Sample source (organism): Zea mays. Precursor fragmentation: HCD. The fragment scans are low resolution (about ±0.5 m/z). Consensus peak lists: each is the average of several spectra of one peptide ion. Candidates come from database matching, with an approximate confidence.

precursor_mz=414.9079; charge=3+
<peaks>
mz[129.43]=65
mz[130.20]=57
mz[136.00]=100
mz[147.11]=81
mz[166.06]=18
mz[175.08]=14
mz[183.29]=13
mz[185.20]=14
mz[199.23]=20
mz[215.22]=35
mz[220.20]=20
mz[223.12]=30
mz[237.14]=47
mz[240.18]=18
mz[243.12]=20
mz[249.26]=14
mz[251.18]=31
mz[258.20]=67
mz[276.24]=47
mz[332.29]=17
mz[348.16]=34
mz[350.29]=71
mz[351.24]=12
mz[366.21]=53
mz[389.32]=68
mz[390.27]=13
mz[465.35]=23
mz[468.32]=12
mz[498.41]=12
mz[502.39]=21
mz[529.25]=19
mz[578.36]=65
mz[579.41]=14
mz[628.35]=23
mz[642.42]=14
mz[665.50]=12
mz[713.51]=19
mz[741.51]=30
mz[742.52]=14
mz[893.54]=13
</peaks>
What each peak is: imm Y = 136.00 | y(1) = 147.11 | a(2) = 185.20 | y(2)-18 = 258.20 | y(2) = 276.24 | b(3)-18 = 332.29 | b(3) = 350.29 | b(3) 13C = 351.24 | y(3) = 389.32 | y(3) 13C = 390.27 | y(4) = 502.39 | b(5) = 578.36 | b(5) 13C = 579.41 | y(5) = 665.50 | b(6) = 741.51 | b(6) 13C = 742.52 | y(7) = 893.54
Top hit: LVHIDYILEK
Reliability: near certain
Chemical formula: C59H95N13O16
Calculated monoisotopic mass: 1241.7020 Da
Share of listed intensity explained: 52%
Bonds covered: 6 of 9
Order not fixed by the main ion series: L1-H3, I4-D5